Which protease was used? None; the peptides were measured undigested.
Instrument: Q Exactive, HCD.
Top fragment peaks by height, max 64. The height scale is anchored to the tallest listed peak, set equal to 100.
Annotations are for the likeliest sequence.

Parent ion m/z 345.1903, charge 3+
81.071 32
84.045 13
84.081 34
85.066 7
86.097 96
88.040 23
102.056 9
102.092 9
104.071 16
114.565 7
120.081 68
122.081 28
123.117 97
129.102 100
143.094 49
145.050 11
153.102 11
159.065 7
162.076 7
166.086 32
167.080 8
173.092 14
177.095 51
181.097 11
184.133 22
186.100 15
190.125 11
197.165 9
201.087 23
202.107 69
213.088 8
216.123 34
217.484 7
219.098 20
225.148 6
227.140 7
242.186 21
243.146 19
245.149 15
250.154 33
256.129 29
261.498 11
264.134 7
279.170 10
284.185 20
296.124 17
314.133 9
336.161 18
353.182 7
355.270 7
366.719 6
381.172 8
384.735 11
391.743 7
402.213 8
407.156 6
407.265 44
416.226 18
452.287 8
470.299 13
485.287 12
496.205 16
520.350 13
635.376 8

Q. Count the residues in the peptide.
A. Number of residues: 9.

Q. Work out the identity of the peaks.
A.
84.045 immonium E-H2O
84.081 immonium K-NH3
86.097 immonium L/I
88.040 immonium D
102.056 immonium E
120.081 immonium F
166.086 y1+
173.092 a2+
201.087 b2+
279.170 y2+
296.124 internal-TPD-H2O
314.133 internal-TPD
355.270 internal-IKL
366.719 y6++
381.172 b4-H2O+
407.265 y3+
470.299 internal-DIKL
496.205 b5-H2O+
520.350 y4+
635.376 y5+

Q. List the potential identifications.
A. AETPDIKLF
Certainty: 99%
Other candidates: none

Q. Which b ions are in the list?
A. b2.